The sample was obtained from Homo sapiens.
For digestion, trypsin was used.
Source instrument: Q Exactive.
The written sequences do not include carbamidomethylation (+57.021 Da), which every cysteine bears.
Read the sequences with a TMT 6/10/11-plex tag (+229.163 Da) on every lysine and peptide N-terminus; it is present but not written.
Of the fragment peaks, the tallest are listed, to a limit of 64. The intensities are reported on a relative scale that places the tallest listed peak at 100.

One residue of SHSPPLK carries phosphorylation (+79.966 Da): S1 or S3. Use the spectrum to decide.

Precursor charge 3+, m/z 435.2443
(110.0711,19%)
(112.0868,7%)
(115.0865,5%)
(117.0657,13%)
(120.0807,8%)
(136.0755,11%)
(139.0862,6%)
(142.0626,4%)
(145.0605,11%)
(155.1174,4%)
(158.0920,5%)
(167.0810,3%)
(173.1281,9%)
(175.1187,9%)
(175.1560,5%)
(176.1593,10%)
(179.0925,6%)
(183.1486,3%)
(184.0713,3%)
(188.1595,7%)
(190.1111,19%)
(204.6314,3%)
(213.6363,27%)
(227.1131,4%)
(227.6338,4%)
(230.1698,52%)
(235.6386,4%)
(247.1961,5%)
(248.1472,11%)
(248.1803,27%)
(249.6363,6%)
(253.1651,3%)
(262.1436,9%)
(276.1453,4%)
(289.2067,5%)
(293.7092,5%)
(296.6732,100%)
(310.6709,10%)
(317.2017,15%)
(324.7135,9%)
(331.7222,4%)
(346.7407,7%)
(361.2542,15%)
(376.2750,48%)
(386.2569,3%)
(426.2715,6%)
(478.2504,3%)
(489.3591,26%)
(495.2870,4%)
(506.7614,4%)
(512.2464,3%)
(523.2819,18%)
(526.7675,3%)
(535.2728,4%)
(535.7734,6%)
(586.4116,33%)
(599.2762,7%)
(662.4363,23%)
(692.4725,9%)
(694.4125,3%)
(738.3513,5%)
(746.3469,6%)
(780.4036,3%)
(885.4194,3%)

Localized to S3: SHS[Phospho]PPLK. The observation of b(2) 2+ at 227.6338 and b(1) at 317.2017 is consistent with S3 and inconsistent with S1.

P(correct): 99%
Peak annotations: 230.1698 [cleaved tag] | 376.2750 [y(1)] | 586.4116 [y(3)] | 489.3591 [y(2)] | 110.0711 [imm H] | 523.2819 [b(3)-H3PO4] | 317.2017 [b(1)] | 310.6709 [b(4)-H3PO4 2+] | 262.1436 [b(3)-H3PO4 2+] | 289.2067 [a(1)] | 293.7092 [y(3) 2+] | 227.6338 [b(2) 2+]